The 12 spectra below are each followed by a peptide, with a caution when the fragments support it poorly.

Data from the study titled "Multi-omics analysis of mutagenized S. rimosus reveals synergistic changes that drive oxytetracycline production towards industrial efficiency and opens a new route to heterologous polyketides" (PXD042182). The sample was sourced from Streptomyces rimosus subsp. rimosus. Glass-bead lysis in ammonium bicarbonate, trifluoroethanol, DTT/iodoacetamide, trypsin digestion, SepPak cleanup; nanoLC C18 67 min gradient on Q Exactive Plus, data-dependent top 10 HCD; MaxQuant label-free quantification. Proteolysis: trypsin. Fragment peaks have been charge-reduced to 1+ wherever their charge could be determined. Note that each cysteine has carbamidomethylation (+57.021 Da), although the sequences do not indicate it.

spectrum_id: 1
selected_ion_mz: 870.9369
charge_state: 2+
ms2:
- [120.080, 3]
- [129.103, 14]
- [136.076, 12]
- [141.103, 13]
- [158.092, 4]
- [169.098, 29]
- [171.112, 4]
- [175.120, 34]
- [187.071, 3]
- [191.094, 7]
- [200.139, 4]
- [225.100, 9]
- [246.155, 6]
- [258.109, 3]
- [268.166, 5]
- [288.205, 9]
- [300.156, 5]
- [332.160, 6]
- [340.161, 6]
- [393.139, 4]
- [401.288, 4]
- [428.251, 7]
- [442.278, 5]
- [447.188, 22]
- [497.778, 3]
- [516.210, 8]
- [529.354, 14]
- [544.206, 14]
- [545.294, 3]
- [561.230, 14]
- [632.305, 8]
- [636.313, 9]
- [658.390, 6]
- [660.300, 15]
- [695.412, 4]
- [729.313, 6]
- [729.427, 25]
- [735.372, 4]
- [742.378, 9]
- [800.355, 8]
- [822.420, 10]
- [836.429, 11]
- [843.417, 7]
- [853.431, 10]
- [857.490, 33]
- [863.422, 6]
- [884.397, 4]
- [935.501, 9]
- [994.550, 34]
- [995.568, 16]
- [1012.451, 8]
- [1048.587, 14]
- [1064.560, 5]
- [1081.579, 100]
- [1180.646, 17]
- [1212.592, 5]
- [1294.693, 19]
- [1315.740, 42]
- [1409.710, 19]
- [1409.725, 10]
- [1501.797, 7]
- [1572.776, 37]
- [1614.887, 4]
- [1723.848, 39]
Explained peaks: none made
Ranking: none found

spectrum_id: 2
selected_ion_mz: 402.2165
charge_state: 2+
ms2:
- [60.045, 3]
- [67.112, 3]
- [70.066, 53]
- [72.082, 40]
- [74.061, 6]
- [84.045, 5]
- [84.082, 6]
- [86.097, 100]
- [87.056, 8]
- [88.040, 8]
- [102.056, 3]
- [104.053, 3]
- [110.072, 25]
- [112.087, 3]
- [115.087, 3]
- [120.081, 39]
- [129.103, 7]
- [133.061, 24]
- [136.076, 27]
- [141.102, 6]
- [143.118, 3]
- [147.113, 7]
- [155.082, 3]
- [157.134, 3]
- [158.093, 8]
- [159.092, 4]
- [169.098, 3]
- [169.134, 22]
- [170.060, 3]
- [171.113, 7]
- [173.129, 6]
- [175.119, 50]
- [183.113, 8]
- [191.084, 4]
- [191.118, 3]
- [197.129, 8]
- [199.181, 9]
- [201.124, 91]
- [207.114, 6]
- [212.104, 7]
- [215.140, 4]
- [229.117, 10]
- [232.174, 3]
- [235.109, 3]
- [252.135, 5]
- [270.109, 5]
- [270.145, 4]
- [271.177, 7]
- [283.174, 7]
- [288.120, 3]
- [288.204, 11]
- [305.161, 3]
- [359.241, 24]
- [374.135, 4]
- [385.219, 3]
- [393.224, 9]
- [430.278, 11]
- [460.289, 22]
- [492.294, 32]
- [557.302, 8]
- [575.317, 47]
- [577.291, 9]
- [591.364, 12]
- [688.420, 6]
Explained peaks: 74.061 (immonium T) | 86.097 (immonium L/I) | 88.040 (a1) | 112.087 (immonium R-17) | 158.093 (y1-17) | 175.119 (y1) | 201.124 (a2) | 229.117 (b2) | 270.109 (internal DTA-18) | 271.177 (y2-17) | 288.120 (internal DTA) | 288.204 (y2) | 359.241 (y3) | 460.289 (y4) | 557.302 (y5-18) | 575.317 (y5)
Ranking:
- DLDTALR - 85%

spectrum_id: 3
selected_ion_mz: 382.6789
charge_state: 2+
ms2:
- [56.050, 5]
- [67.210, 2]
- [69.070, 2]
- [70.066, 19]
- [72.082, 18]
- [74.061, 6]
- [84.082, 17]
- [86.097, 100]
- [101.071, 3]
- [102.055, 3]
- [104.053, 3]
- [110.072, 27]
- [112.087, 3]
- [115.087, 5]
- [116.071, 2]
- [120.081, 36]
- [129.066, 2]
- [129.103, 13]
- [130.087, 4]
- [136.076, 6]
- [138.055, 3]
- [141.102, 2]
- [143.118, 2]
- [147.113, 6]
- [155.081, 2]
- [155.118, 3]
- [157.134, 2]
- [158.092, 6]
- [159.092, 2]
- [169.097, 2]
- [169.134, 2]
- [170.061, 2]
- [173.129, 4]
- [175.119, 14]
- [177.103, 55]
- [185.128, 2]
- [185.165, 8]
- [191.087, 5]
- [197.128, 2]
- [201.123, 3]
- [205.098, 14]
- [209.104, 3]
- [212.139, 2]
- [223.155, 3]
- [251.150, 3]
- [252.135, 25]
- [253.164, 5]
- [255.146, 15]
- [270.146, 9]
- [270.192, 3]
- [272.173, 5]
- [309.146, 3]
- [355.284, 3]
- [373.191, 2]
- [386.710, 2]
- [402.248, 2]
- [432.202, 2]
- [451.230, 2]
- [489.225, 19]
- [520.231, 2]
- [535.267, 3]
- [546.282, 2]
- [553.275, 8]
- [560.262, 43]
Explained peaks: 70.066 (immonium P) | 112.087 (immonium R-17) | 120.081 (immonium F) | 158.092 (y1-17) | 175.119 (y1) | 177.103 (a2) | 205.098 (b2) | 255.146 (y2-17) | 272.173 (y2) | 432.202 (y3) | 489.225 (y4) | 560.262 (y5)
Ranking:
- GFAGCPR - 80%

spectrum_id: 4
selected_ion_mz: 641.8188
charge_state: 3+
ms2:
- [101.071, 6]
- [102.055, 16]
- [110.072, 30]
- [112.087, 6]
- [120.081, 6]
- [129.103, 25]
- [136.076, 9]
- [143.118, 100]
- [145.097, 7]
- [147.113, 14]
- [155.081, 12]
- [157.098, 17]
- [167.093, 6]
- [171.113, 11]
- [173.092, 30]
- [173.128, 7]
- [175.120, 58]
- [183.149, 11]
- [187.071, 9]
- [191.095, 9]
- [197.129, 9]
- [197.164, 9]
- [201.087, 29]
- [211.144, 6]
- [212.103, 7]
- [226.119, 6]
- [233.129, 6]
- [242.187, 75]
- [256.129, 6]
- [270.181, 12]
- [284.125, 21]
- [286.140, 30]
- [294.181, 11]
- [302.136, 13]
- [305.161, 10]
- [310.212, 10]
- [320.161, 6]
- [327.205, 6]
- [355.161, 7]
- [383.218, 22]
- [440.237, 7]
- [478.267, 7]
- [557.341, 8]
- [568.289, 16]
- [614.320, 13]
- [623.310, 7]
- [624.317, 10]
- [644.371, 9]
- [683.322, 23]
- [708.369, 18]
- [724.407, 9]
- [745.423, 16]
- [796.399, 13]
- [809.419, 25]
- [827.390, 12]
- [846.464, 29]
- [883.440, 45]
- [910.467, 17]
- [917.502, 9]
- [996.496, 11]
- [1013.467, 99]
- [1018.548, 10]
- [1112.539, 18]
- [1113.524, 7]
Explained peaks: none made
Ranking: no peptide assigned

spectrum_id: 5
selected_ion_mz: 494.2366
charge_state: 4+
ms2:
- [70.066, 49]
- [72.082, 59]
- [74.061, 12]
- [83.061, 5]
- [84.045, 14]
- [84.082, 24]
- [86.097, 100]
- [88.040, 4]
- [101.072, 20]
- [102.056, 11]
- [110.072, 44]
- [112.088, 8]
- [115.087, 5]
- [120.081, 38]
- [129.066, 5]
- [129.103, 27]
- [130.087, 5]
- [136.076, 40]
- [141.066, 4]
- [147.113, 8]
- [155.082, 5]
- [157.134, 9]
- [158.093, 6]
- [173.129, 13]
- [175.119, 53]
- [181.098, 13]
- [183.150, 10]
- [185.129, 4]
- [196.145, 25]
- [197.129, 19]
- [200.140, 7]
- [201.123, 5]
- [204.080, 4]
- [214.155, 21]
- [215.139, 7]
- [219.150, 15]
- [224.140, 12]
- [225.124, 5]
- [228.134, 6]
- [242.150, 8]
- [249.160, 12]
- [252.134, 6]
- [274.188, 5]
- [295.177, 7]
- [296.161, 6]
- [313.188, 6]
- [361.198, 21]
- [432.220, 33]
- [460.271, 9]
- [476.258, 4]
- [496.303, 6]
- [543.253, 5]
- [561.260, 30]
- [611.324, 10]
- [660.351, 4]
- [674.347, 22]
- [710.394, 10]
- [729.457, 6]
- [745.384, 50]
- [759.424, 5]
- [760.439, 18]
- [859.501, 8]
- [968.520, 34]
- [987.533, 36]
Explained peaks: none made
Ranking: unknown

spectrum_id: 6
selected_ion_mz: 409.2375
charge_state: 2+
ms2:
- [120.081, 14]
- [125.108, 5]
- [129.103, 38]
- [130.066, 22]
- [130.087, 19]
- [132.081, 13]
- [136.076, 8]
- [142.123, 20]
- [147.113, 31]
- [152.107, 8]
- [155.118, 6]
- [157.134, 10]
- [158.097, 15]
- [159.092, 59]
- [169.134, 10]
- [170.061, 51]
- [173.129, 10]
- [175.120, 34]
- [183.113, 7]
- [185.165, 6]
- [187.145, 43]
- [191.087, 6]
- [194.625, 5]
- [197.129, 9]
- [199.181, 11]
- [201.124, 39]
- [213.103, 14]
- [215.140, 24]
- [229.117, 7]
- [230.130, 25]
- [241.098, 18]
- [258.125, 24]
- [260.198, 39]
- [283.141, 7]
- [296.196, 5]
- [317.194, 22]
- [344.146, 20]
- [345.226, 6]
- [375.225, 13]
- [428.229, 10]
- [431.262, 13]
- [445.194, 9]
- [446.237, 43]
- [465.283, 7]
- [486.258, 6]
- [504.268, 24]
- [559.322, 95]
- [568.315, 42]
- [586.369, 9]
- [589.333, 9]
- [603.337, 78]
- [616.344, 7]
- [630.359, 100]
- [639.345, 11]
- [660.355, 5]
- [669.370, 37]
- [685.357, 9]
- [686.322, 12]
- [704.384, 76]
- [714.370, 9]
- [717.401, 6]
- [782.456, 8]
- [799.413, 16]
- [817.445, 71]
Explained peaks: 129.103 (y1-18) | 130.087 (y1-17) | 147.113 (y1) | 187.145 (a2) | 197.129 (b2-18) | 215.140 (b2) | 260.198 (y2) | 296.196 (b3-18) | 344.146 (internal VED) | 375.225 (y3) | 445.194 (internal TVED) | 486.258 (y4-18) | 504.268 (y4) | 603.337 (y5) | 704.384 (y6)
Ranking:
- LTVEDLK - 98%

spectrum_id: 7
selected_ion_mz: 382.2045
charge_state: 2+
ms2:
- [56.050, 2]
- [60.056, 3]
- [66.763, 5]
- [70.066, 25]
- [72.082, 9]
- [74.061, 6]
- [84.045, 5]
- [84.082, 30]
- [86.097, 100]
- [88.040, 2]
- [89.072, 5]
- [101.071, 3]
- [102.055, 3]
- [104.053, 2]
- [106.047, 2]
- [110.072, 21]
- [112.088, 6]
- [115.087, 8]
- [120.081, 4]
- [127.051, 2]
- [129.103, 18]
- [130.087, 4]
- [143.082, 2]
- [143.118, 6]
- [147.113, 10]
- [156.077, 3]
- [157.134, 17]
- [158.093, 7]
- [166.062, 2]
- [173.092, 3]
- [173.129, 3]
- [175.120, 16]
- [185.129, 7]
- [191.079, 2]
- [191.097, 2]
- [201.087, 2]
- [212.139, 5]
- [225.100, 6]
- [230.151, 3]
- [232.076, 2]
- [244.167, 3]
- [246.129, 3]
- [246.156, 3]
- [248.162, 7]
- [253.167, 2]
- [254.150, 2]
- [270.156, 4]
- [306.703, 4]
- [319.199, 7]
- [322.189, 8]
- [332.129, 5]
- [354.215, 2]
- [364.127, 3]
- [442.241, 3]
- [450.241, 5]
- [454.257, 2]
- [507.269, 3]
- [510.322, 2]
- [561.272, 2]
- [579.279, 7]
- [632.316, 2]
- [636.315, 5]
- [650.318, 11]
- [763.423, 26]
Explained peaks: 74.061 (immonium T) | 84.045 (immonium E-18) | 84.082 (immonium K-17) | 86.097 (immonium L/I) | 102.055 (immonium E) | 104.053 (immonium M) | 129.103 (y1-18) | 130.087 (y1-17) | 147.113 (y1) | 157.134 (a2) | 185.129 (b2) | 230.151 (y2-18) | 248.162 (y2) | 319.199 (y3) | 332.129 (internal AEM) | 450.241 (y4) | 561.272 (y5-18) | 579.279 (y5) | 632.316 (y6-18) | 650.318 (y6)
Ranking:
- LAEMATK - 98%

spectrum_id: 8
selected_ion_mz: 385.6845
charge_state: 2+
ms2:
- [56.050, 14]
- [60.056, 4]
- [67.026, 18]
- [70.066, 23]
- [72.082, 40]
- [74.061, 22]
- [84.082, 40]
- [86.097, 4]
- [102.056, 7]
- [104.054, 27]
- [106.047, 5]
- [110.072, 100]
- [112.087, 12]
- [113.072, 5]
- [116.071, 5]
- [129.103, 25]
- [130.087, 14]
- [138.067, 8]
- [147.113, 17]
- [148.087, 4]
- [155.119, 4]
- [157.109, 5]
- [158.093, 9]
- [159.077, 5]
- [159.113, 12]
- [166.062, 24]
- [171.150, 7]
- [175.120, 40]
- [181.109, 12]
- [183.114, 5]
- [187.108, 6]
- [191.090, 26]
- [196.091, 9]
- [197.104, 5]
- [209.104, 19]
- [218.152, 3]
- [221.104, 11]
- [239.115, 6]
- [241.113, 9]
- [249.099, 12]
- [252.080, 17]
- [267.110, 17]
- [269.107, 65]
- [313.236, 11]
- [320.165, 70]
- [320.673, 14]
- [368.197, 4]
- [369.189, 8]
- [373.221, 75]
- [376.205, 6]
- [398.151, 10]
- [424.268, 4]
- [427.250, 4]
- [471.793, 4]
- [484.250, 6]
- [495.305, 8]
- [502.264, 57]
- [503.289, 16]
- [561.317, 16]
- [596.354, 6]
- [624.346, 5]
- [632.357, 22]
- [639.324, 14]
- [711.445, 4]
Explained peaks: none made
Ranking: unknown

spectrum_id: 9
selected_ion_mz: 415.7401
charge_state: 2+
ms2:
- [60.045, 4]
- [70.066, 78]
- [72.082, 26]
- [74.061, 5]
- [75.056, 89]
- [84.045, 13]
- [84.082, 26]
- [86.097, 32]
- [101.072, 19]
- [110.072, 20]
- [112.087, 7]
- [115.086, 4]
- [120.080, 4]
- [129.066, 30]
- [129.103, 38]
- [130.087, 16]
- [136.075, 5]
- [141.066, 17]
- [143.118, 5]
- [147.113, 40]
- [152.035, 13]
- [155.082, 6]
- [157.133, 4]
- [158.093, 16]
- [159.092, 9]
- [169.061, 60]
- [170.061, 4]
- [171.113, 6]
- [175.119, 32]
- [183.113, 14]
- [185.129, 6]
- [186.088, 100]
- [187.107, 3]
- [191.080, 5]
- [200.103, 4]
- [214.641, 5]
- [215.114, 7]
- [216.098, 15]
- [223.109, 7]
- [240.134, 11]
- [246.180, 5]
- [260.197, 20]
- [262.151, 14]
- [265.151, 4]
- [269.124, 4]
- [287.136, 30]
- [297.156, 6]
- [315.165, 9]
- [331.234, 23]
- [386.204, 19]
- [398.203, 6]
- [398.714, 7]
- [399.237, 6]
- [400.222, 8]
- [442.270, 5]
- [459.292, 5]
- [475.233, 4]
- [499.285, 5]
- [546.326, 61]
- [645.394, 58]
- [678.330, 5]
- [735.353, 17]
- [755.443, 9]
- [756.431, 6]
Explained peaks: 60.045 (immonium S) | 72.082 (immonium V) | 84.045 (immonium Q-17) | 84.082 (immonium K-17) | 86.097 (immonium L/I) | 101.072 (immonium Q) | 129.103 (y1-18) | 130.087 (y1-17) | 147.113 (y1) | 157.133 (internal AL-28) | 158.093 (a2) | 169.061 (b2-17) | 185.129 (internal AL) | 186.088 (b2) | 187.107 (internal VS) | 200.103 (internal QA) | 216.098 (internal SQ) | 260.197 (y2) | 265.151 (y5-17(2+)) | 269.124 (internal SQA-18) | 287.136 (internal SQA) | 297.156 (internal QVS-18) | 315.165 (internal QVS) | 331.234 (y3) | 386.204 (internal VSQA) | 400.222 (internal SQAL) | 442.270 (y4-17) | 459.292 (y4) | 546.326 (y5) | 645.394 (y6) | 755.443 (y7-18) | 756.431 (y7-17)
Ranking:
- GQVSQALK - 98%

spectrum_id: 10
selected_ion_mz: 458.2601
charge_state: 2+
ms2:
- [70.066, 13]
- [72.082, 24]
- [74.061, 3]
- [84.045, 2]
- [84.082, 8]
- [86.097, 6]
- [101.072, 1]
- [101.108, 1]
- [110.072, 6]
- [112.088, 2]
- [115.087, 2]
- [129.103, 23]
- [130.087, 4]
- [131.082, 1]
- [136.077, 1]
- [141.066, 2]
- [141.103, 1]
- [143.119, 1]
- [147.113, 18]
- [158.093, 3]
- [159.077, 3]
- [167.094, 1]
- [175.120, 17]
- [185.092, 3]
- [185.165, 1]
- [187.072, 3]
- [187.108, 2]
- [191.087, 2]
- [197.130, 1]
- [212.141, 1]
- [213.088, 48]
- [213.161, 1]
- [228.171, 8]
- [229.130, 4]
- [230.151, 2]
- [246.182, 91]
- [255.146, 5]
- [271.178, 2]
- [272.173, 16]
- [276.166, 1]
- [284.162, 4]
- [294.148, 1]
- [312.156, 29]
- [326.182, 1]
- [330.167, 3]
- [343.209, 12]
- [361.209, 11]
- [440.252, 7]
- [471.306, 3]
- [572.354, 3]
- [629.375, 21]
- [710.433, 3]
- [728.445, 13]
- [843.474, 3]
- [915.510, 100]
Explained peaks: none made
Ranking: no confident match

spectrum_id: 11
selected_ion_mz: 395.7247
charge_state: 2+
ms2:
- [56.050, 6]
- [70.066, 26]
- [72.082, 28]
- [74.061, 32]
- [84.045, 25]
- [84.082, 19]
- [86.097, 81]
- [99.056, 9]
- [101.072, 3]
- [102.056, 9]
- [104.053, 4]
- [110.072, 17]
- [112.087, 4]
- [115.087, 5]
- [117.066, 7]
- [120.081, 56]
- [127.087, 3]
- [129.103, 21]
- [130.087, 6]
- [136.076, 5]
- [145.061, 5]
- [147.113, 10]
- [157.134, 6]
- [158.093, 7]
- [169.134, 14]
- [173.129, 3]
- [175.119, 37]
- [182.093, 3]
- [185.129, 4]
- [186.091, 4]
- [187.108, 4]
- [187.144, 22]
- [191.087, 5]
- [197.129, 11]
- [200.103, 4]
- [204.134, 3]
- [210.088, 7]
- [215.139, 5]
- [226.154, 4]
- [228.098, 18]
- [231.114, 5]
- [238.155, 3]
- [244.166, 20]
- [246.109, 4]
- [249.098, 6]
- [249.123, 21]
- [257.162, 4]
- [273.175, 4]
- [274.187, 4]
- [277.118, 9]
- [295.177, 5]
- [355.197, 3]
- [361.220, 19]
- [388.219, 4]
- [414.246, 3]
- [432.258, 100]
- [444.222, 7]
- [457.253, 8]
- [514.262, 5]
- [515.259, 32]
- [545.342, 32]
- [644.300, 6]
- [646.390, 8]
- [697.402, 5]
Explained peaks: 72.082 (immonium V) | 74.061 (immonium T) | 86.097 (immonium L/I) | 112.087 (immonium R-17) | 117.066 (a2) | 145.061 (b2) | 157.134 (internal IA-28) | 158.093 (y1-17) | 175.119 (y1) | 185.129 (internal IA) | 187.108 (internal SV) | 187.144 (internal TI-28) | 197.129 (internal TI-18) | 215.139 (internal TI) | 228.098 (b3-18) | 246.109 (b3) | 257.162 (y2-17) | 273.175 (y5(2+)) | 274.187 (y2) | 361.220 (y3) | 414.246 (y4-18) | 432.258 (y4) | 545.342 (y5) | 646.390 (y6)
Ranking:
- GSTIASVR - 95%

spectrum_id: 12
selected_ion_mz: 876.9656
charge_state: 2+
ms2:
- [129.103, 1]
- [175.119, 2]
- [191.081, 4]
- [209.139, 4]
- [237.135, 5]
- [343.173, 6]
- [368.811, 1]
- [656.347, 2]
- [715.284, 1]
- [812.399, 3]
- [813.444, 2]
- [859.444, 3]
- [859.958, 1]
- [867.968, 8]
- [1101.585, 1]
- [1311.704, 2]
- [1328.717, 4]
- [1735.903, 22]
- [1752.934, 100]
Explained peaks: none made
Ranking: no peptide assigned